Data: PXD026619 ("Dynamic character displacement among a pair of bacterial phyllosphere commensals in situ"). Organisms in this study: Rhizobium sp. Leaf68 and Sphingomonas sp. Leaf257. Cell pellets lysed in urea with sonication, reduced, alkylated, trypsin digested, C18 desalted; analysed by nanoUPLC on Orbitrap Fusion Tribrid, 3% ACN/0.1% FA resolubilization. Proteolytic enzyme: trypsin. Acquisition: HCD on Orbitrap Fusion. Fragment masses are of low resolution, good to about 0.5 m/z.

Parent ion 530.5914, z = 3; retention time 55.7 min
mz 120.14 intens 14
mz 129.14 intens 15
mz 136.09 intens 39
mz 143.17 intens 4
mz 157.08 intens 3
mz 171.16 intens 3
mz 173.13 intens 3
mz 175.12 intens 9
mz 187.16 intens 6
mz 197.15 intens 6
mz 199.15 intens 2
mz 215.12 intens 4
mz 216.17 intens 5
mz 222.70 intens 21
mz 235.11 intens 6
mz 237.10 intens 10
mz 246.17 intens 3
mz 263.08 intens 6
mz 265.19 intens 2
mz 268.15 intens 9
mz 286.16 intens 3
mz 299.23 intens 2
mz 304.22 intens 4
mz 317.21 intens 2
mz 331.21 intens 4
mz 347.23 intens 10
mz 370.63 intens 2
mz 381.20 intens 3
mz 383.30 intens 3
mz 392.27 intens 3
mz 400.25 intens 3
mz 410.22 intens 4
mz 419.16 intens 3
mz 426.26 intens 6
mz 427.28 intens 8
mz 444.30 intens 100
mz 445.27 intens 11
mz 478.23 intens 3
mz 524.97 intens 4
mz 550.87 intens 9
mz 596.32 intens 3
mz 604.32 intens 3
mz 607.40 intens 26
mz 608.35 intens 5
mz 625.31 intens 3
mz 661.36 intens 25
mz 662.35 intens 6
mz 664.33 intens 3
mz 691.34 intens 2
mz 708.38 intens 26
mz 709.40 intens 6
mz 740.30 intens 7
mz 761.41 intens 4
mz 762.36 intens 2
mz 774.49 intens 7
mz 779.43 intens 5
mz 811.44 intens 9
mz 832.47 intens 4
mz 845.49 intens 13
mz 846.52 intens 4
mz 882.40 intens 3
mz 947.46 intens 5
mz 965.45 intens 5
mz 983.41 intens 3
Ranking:
1) SKDFFDAATYPTAR [near certain]
Modified residues: none
Formula: C72H104N18O23
Calculated monoisotopic mass: 1588.7522 Da
Intensity explained: 62%
Backbone bonds with an ion: 12 of 13
Measured neutral mass: 1588.752 Da
Annotation: 175.12 (y_1), 246.17 (y_2), 347.23 (y_3), 444.30 (y_4), 222.70 (y_4²⁺), 607.40 (y_5), 708.38 (y_6), 779.43 (y_7), 216.17 (b_2), 331.21 (b_3), 478.23 (b_4), 625.31 (b_5), 740.30 (b_6), 811.44 (b_7), 882.40 (b_8), 983.41 (b_9), 427.28 (y_4-NH3), 691.34 (y_6-NH3), 761.41 (y_7-H2O), 832.47 (y_8-H2O), 947.46 (y_9-H2O), 199.15 (b_2-NH3), 120.14 (F immonium), 136.09 (Y immonium), 445.27 (y_4 isotope), 709.40 (y_6 isotope)